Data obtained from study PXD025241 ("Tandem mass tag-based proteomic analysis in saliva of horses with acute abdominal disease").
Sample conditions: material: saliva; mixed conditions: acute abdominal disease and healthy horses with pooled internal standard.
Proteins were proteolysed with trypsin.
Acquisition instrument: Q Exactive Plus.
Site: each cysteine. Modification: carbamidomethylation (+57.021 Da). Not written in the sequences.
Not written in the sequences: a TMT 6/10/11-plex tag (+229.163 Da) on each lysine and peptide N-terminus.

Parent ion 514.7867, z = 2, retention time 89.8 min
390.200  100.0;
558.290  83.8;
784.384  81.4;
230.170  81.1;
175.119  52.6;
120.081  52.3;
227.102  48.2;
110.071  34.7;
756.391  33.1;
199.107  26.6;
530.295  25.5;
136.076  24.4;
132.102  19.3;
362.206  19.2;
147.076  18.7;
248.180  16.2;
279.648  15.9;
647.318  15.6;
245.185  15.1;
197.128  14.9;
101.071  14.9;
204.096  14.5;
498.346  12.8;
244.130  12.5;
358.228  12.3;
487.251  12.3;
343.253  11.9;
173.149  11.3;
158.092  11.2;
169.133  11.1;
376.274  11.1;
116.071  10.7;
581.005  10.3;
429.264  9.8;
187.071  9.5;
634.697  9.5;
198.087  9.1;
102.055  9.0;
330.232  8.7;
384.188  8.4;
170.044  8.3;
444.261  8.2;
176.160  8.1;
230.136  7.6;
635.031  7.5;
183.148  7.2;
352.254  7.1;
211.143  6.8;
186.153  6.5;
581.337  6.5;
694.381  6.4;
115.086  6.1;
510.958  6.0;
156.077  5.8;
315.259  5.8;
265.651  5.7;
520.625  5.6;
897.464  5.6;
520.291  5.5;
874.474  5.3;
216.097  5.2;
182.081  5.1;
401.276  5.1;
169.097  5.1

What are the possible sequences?
CPAPELL
Est. probability: 95%

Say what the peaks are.
b1 390.200, b3 558.290, b5 784.384, cleaved tag 230.170, a5 756.391, a3 530.295, y1 132.102, a1 362.206, y2 245.185, b2 487.251, immonium E 102.055, b6 897.464

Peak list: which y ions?
y1 and y2.

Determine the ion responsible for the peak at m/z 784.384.
m/z 784.384 = b5; the first 5 residues (CPAPE), charge 1+.